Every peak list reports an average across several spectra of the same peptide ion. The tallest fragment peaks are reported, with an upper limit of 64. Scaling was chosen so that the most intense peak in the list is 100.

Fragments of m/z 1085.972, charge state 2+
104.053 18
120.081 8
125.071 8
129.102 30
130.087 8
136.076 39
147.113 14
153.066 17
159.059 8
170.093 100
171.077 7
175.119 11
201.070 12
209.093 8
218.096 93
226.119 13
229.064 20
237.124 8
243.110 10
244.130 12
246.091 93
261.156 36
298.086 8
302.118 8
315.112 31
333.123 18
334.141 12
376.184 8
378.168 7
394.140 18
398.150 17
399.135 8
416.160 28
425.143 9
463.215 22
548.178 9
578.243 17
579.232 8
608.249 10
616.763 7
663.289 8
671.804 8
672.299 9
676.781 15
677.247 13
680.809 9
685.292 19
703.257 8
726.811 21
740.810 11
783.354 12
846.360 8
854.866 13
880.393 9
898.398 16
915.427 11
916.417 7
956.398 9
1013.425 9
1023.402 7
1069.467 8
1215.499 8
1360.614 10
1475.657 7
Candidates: {"NMSTYVDYIINQIDSDNK with a potassium ion in place of a proton (+37.956 Da) (unlocalised)": "90%"}
From protein: Outer membrane porin F (ompF, P02931) | Protein positions: 328-345
Fragment ions: {"y1": 147.11, "y2": 261.16, "y3": 376.18, "y4": 463.22, "y5": 578.24, "y12": 1475.66, "b2": 246.09, "b3": 333.12, "y1-H2O": 129.10, "y1-NH3": 130.09, "y2-NH3": 244.13, "y8-H2O": 915.43, "b2-NH3": 229.06, "b3-H2O": 315.11, "b4-H2O": 416.16, "a2": 218.10, "NQ internal": 243.11, "immonium M": 104.05, "immonium Y": 136.08, "y8-H2O M+1": 916.42}

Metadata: organism=Escherichia coli. Fragmentation was done with HCD.